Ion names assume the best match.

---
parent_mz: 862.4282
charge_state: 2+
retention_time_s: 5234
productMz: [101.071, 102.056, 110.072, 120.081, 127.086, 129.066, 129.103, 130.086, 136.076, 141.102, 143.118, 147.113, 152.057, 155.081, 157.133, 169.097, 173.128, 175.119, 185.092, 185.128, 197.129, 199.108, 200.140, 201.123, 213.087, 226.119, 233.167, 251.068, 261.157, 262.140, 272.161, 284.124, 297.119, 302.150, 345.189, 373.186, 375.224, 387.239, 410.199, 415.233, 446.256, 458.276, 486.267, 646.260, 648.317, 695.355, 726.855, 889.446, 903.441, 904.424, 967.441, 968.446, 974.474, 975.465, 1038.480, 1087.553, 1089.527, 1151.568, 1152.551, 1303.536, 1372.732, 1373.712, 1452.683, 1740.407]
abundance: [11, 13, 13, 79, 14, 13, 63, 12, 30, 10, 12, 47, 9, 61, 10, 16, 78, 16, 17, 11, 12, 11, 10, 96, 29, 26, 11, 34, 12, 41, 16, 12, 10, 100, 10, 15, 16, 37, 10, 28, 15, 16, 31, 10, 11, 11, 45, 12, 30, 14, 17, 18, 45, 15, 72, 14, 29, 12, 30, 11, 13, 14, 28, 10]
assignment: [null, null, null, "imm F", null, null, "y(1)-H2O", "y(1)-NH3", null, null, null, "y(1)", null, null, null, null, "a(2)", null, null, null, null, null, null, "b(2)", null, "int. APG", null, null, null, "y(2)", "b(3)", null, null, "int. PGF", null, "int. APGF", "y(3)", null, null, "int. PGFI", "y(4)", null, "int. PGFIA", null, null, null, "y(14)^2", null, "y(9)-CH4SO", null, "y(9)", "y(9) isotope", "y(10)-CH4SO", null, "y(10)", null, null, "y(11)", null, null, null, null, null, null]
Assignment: SIAPGFIASDM(+15.99)TAAIDK (secure)
PTMs: oxidation on M11
Calculated mass: 1722.8498 Da
Precursor mass error: -4.6 ppm
Share of listed intensity explained: 57%
Source protein: 3-oxoacyl-[acyl-carrier-protein] reductase (D9Q98_007446, A0A9D4YVL8)
Precursor neutral mass: 1722.842 Da

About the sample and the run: Material from Chlorella vulgaris was analysed. Recorded for this sample: material: whole cells; treatment: spark discharge; extract: pellet; time: directly processed. Protease for the digest: trypsin. Instrument = Q Exactive; fragmentation = HCD.